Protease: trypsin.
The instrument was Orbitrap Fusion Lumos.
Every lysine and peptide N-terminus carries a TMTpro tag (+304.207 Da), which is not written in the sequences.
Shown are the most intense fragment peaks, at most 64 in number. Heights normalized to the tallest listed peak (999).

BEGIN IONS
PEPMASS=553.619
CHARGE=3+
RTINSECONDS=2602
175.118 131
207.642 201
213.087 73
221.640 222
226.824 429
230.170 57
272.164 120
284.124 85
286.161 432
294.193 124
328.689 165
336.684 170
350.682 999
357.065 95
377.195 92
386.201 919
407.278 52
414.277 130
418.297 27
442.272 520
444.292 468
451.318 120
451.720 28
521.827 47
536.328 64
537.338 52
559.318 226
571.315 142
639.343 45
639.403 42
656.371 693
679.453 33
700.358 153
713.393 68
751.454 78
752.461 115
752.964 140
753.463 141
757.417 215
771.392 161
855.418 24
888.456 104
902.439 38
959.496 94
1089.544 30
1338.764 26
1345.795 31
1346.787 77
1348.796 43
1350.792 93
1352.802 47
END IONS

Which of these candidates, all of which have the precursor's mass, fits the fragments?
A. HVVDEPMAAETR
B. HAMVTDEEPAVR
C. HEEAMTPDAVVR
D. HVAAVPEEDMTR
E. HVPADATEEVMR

Answer: C
Matched b and y ions: 3 for A, 8 for B, 18 for C, 3 for D and 3 for E.

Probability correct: 99%
Fragment annotation: y1 +R 175.118; y4 +AVV 444.292; y5 +D 559.318; y6 +P 656.371; y6^2 328.689; y7 +T 757.417; y8 +M 888.456; y9 +A 959.496; b1 +H 442.272; b1^2 221.640; b2 +E 571.315; b2^2 286.161; b3 +E 700.358; b3^2 350.682; b4 +A 771.392; b4^2 386.201; b5 +M 902.439; b5^2 451.720; y6-NH3 639.343; b4-H2O^2 377.195; a1 414.277; int. PD 213.087; int. PDA 284.124